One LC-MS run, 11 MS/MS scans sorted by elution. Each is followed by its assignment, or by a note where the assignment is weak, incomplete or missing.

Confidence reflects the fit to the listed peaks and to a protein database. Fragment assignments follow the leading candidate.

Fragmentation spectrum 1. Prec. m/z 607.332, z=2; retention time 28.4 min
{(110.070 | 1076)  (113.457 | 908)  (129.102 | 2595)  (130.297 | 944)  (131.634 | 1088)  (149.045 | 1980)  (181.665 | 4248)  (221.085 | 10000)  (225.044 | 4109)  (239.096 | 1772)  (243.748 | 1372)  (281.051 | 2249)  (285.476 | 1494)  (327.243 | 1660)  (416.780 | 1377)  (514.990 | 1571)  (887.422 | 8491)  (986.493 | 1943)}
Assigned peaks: 887.42 [y8] | 986.49 [y9] | 327.24 [b3]
Top candidate: KVVPDTAAEQR (confidence 60%); alternatively something else (confidence 40%)

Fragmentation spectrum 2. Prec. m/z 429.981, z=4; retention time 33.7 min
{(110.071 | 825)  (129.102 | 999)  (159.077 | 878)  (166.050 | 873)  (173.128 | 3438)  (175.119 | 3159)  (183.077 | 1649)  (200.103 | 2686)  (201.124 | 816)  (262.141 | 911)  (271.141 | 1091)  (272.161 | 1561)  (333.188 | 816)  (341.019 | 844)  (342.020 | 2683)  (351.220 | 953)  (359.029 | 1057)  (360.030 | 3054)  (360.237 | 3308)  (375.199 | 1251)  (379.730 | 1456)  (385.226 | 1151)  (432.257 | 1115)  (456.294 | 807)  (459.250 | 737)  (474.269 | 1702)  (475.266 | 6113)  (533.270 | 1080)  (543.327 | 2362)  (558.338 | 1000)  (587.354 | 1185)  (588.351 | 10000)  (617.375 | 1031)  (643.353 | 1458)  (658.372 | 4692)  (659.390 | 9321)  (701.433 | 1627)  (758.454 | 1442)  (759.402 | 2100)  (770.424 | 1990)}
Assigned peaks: 262.14 [y2] | 459.25 [b4] | 129.10 [y1-18] | 110.07 [imm(H)]
Top candidate: LAHHLIDQGVQKDDK (confidence 60%); alternatively something else (confidence 40%)
Probably mixed in: AQALVAER, 2+, precursor 429.25. Ions: 175.12 [y1] | 200.10 [b2] | 271.14 [b3] | 375.20 [y3] | 474.27 [y4] | 587.35 [y5]

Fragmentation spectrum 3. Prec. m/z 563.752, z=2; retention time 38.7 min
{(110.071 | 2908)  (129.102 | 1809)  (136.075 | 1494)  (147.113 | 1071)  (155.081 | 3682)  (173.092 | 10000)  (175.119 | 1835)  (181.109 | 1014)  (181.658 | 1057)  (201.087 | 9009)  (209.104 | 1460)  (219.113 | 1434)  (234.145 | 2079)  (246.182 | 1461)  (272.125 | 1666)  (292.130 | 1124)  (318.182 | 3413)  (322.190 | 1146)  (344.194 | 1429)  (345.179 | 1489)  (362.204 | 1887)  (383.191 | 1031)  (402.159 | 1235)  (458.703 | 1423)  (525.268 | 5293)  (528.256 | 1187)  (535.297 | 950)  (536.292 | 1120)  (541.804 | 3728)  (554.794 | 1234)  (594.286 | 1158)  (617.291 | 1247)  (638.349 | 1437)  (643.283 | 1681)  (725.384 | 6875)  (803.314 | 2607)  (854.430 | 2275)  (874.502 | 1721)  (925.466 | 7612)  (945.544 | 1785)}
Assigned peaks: 175.12 [y1] | 528.26 [y4] | 643.28 [y5] | 803.31 [y6] | 402.16 [y6^2] | 458.70 [y7^2] | 110.07 [imm(H)]
Top candidate: [-17.0265]-QVLC[+57.0215]DSHER (confidence 90%)
PTMs: cyclisation to pyroglutamate on the N-terminus and carbamidomethylation on C4
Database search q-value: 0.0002

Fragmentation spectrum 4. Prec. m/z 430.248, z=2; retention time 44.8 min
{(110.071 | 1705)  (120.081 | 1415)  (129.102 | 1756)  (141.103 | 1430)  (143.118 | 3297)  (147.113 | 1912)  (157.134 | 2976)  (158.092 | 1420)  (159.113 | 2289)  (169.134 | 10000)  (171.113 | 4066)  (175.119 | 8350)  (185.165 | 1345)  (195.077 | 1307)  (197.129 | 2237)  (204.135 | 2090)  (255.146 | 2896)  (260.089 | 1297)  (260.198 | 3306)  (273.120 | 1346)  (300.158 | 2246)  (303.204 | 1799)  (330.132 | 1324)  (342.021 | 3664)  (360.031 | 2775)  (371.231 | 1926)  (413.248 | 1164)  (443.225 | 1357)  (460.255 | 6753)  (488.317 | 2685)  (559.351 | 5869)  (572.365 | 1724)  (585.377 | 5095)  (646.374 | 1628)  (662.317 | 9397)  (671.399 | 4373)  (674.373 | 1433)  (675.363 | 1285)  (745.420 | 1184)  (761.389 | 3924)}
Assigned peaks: 147.11 [y1] | 260.20 [y2] | 488.32 [y4] | 559.35 [y5] | 129.10 [y1-18] | 371.23 [y3-18]
Top candidate: GGSVAVEIK (confidence 90%)
PTMs: none
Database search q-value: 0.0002

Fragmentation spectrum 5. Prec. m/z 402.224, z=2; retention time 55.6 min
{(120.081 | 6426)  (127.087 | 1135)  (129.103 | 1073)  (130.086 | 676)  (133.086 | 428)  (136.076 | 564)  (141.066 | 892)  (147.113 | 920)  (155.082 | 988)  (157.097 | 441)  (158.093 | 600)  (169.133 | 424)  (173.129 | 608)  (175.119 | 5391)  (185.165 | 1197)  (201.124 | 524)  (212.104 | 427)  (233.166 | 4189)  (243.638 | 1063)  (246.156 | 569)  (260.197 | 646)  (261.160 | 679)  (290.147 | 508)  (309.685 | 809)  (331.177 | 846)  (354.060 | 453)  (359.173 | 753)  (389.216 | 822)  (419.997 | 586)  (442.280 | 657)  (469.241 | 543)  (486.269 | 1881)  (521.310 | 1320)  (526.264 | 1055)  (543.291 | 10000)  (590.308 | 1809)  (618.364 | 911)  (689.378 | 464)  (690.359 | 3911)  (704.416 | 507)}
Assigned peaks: 175.12 [y1] | 290.15 [y2] | 389.22 [y3] | 486.27 [y4] | 243.64 [y4^2] | 543.29 [y5] | 690.36 [y6] | 261.16 [b2] | 158.09 [y1-17] | 469.24 [y4-17] | 526.26 [y5-17] | 233.17 [a2] | 127.09 [int. GP-28] | 155.08 [int. GP] | 120.08 [imm(F)]
Top candidate: LFGPVDR (confidence 99%)
PTMs: none
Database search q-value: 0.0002

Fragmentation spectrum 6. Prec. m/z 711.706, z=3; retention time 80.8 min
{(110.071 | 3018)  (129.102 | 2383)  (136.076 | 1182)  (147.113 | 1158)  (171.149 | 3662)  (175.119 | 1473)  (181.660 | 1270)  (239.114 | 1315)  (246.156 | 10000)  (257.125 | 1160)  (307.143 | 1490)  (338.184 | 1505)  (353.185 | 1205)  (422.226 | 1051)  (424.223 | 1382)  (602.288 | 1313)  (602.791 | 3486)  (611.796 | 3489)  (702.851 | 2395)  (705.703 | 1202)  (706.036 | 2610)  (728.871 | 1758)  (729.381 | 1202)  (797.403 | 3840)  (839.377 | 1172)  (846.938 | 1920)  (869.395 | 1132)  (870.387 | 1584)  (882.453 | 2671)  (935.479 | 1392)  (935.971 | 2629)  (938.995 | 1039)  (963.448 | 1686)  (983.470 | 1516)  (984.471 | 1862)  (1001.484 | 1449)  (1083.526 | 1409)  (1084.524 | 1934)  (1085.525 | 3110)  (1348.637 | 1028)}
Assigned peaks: 175.12 [y1] | 246.16 [y2] | 728.87 [y12^2] | 797.40 [y13^2] | 846.94 [y14^2] | 882.45 [y15^2] | 939.00 [y16^2] | 257.13 [b3] | 239.11 [b3-18] | 353.19 [b4-17] | 424.22 [b5-17] | 935.48 [b9-17] | 702.85 [b13-18^2] | 935.97 [b17-17^2] | 705.70 [parent-18^3] | 706.04 [parent-17^3] | 110.07 [imm(H)]
Top candidate: QGAIAVHQFEIMPRPPDAR (confidence 90%)
PTMs: none
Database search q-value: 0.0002

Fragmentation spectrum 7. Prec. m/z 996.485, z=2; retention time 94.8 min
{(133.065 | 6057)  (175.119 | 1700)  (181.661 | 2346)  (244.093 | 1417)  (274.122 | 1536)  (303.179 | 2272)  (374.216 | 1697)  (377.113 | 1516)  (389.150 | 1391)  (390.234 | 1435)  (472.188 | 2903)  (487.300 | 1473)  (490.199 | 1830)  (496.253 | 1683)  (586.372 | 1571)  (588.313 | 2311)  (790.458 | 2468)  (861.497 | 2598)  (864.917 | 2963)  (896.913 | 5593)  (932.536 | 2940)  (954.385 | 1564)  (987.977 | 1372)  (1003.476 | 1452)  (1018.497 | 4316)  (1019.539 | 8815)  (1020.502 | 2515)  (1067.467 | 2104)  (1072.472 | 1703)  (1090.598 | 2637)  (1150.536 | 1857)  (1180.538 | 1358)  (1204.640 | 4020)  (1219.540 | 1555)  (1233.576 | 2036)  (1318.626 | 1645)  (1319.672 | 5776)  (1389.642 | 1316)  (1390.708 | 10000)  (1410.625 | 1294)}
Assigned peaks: 954.39 [y9] | 1067.47 [y10] | 1180.54 [y11] | 244.09 [b3] | 1003.48 [y10-64] | 987.98 [parent-17^2]
Top candidate: GADLGVGEILLNSM[+15.9949]DADGTK (confidence 60%); alternatively something else (confidence 40%)

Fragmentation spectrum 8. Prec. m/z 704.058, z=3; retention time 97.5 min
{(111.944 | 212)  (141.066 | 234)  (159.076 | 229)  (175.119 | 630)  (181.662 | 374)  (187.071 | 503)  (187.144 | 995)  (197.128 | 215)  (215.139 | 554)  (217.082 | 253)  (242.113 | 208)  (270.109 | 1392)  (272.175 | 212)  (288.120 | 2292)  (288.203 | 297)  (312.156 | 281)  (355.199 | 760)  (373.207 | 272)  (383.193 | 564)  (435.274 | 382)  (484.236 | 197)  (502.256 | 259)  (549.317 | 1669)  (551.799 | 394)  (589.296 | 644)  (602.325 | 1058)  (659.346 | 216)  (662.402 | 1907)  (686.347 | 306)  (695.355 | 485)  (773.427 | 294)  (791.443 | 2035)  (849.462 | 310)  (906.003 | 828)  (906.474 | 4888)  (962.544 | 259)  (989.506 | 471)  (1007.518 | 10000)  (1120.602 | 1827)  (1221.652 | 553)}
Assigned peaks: 175.12 [y1] | 602.33 [y5] | 659.35 [y6] | 849.46 [y15^2] | 906.00 [y16^2] | 962.54 [y17^2] | 272.18 [a2]
Top candidate: WLLNYRPQPLAVGAEINR (confidence 90%)
PTMs: none
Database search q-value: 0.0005

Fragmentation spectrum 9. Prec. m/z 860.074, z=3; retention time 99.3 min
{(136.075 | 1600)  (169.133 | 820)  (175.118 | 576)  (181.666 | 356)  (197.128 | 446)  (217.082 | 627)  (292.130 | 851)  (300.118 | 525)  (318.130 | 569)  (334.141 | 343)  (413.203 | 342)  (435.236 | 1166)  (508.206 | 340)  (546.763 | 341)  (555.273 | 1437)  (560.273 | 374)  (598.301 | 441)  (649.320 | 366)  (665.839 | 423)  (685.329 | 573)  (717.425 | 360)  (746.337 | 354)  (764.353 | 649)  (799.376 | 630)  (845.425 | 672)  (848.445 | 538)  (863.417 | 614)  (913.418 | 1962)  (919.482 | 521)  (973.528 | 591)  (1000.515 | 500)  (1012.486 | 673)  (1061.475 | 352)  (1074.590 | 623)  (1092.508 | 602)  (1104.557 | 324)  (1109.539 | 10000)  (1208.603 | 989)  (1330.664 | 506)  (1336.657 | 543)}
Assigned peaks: 175.12 [y1] | 435.24 [y3] | 598.30 [y4] | 685.33 [y5] | 799.38 [y6] | 913.42 [y7] | 1012.49 [y8] | 1109.54 [y9] | 555.27 [y9^2] | 1208.60 [y10] | 1336.66 [y11] | 217.08 [b2] | 318.13 [b3] | 649.32 [b6] | 764.35 [b7] | 863.42 [b8] | 1092.51 [y9-17] | 546.76 [y9-17^2] | 300.12 [b3-18] | 413.20 [b4-18] | 560.27 [b5-18] | 746.34 [b7-18] | 1061.48 [b10-18] | 169.13 [int. VP-28] | 197.13 [int. VP] | 292.13 [int. YQ] | 334.14 [int. FAD] | 508.21 [int. SEYQ] | 136.08 [imm(Y)]
Top candidate: TDTLFADVSEYQVPVNNSYPYR (confidence 99%)
PTMs: none
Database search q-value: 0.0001

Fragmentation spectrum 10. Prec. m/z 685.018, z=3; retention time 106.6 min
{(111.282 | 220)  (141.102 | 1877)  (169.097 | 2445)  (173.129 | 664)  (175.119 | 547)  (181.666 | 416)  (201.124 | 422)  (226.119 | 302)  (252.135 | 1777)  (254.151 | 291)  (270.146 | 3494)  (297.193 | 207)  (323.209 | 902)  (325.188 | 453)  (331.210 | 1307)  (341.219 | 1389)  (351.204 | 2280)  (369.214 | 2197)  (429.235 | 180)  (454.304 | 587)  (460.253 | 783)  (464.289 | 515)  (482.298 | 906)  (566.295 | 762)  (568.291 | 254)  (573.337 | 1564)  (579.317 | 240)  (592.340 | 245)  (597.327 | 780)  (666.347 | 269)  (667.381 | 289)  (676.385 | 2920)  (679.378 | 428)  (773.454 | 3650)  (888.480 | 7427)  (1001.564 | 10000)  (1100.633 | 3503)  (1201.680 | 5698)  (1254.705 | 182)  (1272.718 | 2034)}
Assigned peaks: 566.30 [y5] | 679.38 [y6] | 325.19 [b4] | 568.29 [b6] | 297.19 [a4]
Top candidate: VAGPGWTATFSDALIGYAQK (confidence 60%); alternatively something else (confidence 40%)

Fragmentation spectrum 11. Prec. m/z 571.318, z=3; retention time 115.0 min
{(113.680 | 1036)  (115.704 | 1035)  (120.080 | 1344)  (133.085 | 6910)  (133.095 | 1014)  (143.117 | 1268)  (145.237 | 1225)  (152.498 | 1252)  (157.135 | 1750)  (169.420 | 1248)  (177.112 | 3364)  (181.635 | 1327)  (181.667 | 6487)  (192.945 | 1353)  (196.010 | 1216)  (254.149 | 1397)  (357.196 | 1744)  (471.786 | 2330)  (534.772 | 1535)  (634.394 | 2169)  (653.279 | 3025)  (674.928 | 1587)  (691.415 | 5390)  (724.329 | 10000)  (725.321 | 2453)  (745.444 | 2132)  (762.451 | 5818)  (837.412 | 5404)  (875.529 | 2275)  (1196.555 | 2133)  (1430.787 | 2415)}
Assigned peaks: 634.39 [y6] | 691.42 [y7] | 762.45 [y8] | 875.53 [y9] | 724.33 [b7] | 837.41 [b8] | 120.08 [imm(F)]
Top candidate: HASDIEAIIAGFVVAAK (confidence 90%)
PTMs: none
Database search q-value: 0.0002

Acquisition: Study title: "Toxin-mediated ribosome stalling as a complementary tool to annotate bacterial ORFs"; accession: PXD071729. Species sampled: Mycobacterium tuberculosis H37Rv. The digest was prepared with trypsin. Data were collected on Orbitrap Eclipse.